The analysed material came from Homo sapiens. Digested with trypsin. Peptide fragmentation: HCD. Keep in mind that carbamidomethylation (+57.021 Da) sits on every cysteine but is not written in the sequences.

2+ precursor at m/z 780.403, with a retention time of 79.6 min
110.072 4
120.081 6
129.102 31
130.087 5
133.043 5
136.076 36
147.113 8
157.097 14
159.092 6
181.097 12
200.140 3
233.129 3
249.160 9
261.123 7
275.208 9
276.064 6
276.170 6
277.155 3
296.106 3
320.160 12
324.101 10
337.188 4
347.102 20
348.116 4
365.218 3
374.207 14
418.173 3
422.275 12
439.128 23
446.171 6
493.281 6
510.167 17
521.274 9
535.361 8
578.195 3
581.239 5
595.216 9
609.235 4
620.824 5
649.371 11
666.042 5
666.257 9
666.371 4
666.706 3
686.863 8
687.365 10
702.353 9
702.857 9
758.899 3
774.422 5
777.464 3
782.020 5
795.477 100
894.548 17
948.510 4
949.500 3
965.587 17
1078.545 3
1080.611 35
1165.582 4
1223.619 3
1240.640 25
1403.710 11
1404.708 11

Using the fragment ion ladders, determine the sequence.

The neutral mass is 1558.791 Da for the 2+ precursor at m/z 780.403.

y ladder, read from the C-terminal end, beginning with water plus a proton (19.018):
y1 147.113: +128.095 = K
y2 275.208: +128.095 = K
y3 422.275: +147.067 = F
y4 535.361: +113.086 = L/I
y6 795.477: +260.116 = a gap that may be L/I + M(+15.99), or P + Y (this step gives no order)
y7 894.548: +99.071 = V
y8 965.587: +71.039 = A
y9 1080.611: +115.024 = D
y10 1240.640: +160.029 = C(+57.02)
y11 1403.710: +163.070 = Y
Delta (MH+ - last y): 156.09 = a gap that may be R, or G + V (this step gives no order)

b series, reading in from the N-terminus, initial value a proton (1.007):
b 157.097: +156.090 = a gap that may be R, or G + V (this step gives no order)
b 320.160: +163.063 = Y
b 595.216: +275.056 = a gap that may be C(+57.02) + D (this step gives no order)
b 666.257: +71.041 = A

Reading, N- to C-terminus: (156.090 Da)YCDAV(260.116 Da)LFKK (unresolved stretches are given as masses). Leu and Ile weigh the same, so both are written L.

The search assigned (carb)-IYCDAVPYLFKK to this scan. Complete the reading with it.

(carb)-I weighs 156.090, for the gap of 156.090.
PY weighs 260.116, for the gap of 260.116.
Calculated mass 1558.785 Da; observed 1558.791 Da.

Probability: 99%
Labelled peaks:
147.113	y1
275.208	y2
422.275	y3
535.361	y4
795.477	y6
894.548	y7
965.587	y8
1080.611	y9
1240.640	y10
620.824	y10++
1403.710	y11
702.353	y11++
157.097	b1
320.160	b2
595.216	b4
666.257	b5
130.087	y1-NH3
1223.619	y10-NH3
129.102	a1
233.129	internal-PY-CO
249.160	internal-YL-CO
261.123	internal-PY
276.064	internal-CD
276.170	internal-FK
277.155	internal-YL
296.106	internal-YC-CO
324.101	internal-YC
347.102	internal-CDA
374.207	internal-PYL
439.128	internal-YCD
446.171	internal-CDAV
510.167	internal-YCDA
521.274	internal-PYLF
649.371	internal-PYLFK
120.081	immonium F
133.043	immonium C(cam)
136.076	immonium Y
702.857	y11++ isotope
1404.708	y11 isotope